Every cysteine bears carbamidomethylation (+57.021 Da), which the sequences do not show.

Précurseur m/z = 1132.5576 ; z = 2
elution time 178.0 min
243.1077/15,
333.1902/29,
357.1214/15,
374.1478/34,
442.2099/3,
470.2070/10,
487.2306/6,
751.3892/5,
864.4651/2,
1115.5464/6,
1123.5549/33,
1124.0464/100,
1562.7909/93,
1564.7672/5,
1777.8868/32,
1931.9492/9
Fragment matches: 333.1902 is y2, 751.3892 is y5, 864.4651 is y6, 1562.7909 is y13, 1777.8868 is y15, 243.1077 is b2, 374.1478 is b3, 487.2306 is b4, 357.1214 is b3-NH3, 470.2070 is b4-NH3, 1123.5549 is precursor-H2O^2, 1124.0464 is precursor-NH3^2
Putative peptide: QNMISQPSQASEVIFRDWK (0.90)
PTMs: none; Error: -2.2 ppm; Intensity explained: 94%; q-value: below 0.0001; Protein's organism: Pseudomonas putida; Precursor neutral mass: 2263.101 Da

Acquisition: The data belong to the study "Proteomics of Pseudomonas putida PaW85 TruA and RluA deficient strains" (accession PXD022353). Derived from Pseudomonas putida KT2440. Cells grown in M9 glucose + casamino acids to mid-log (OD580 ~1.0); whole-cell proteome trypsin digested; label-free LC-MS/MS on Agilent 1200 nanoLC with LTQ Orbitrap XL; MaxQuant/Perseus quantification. Conditions of this sample: strain: PaW85 (KT2440 isogenic); material: whole cells; genotype: rluA deletion; medium: M9 glucose + casamino acids; time: mid-log phase. Enzymatic digestion was performed using trypsin. Instrument used: LTQ Orbitrap XL.